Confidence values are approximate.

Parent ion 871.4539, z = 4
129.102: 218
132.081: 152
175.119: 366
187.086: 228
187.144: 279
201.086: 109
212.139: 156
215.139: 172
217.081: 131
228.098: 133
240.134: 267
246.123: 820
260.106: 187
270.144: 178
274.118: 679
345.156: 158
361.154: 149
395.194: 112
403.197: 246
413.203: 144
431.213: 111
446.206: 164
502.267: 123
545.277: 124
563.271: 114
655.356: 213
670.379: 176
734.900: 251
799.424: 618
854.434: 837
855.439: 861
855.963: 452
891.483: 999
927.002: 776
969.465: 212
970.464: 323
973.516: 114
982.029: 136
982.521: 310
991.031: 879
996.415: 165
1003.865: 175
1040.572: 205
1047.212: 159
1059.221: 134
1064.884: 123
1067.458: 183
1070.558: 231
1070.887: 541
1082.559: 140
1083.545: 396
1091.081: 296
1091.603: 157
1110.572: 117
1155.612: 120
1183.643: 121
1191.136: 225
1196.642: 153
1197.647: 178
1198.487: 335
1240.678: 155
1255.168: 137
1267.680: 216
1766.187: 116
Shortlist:
1. SWAEDEKQKAETVQAALEEAQRAQGIAQGAIR | 0.90
Calculated mass: 3481.7550 Da
Cleavages seen: 16 of 31
Source protein: Laminin subunit beta-2 (LAMB2, P55268)
Residues: 1595-1626
Residues the ladder does not order: S1-W2, D5-Q8, A20-I31
Fragment annotation: y1 175.119, y13²⁺ 670.379, y14²⁺ 734.900, y15²⁺ 799.424, y16²⁺ 855.963, y17²⁺ 891.483, y18²⁺ 927.002, y19²⁺ 991.031, y20²⁺ 1040.572, y21²⁺ 1091.081, y22²⁺ 1155.612, y23²⁺ 1191.136, y24²⁺ 1255.168, y28³⁺ 1003.865, y30³⁺ 1070.558, b2 274.118, b3 345.156, y19-H2O²⁺ 982.029, y19-NH3²⁺ 982.521, y21-NH3²⁺ 1082.559, a2 246.123, internal AE 201.086, y30³⁺ 13C 1070.887

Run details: The sample was taken from Homo sapiens. Recorded for this sample: clinical group: histologically normal; time: fetal; material: ovary; extract: basic reversed-phase peptide fractionation; method: basic reversed-phase fractionation, LTQ Orbitrap Elite; fraction: 24. Proteins were proteolysed with trypsin. Peptides were fragmented with HCD.